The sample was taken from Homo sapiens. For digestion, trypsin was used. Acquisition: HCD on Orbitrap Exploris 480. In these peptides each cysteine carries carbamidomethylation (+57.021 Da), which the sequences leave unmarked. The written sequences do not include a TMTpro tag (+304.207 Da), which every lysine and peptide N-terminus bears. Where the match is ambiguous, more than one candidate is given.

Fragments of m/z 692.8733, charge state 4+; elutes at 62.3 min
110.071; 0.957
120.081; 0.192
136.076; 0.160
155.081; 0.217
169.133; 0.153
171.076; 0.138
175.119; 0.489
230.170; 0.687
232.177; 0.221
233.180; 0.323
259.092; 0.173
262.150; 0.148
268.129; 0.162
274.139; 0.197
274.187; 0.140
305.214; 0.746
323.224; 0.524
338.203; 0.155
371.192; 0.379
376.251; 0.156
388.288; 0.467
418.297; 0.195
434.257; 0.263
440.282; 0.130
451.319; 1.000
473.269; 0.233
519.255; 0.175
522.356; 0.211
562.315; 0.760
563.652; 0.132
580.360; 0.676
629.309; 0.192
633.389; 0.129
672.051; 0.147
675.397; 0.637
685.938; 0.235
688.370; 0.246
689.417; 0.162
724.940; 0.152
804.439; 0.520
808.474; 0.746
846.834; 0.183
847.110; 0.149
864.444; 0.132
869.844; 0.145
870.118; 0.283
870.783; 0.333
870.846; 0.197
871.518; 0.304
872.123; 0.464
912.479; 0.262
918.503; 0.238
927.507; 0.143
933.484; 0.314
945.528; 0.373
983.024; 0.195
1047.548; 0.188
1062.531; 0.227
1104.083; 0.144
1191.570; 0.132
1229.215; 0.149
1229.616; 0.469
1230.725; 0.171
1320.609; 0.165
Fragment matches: 451.319 is y(1) | 580.360 is y(2) | 808.474 is y(4) | 945.528 is y(5) | 473.269 is y(5)^2 | 689.417 is y(6)^2 | 724.940 is y(7)^2 | 918.503 is y(10)^2 | 983.024 is y(11)^2 | 1047.548 is y(12)^2 | 1104.083 is y(13)^2 | 434.257 is b(1) | 562.315 is b(2) | 675.397 is b(3) | 804.439 is b(4) | 933.484 is b(5) | 1062.531 is b(6) | 1191.570 is b(7) | 1320.609 is b(8) | 912.479 is b(10)^2 | 688.370 is precursor-H2O^4 | 259.092 is int EE | 371.192 is int QLE | 633.389 is int EAK | 110.071 is imm. H | 305.214 is whole tag
Sequence: EQLEEEEEAKHN(+0.98)LEK
Confidence in the match: fairly high, 95%
Lower-ranked matches: none close
Elemental formula: C101[13C]21H197N23[15N]6O42
Theoretical neutral mass: 2767.4698 Da
Intensity explained: 52%
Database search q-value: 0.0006
Source protein: Myosin-9 (MYH9, P35579)
Precursor neutral mass: 2767.464 Da
Residues the ladder does not order: N12-L13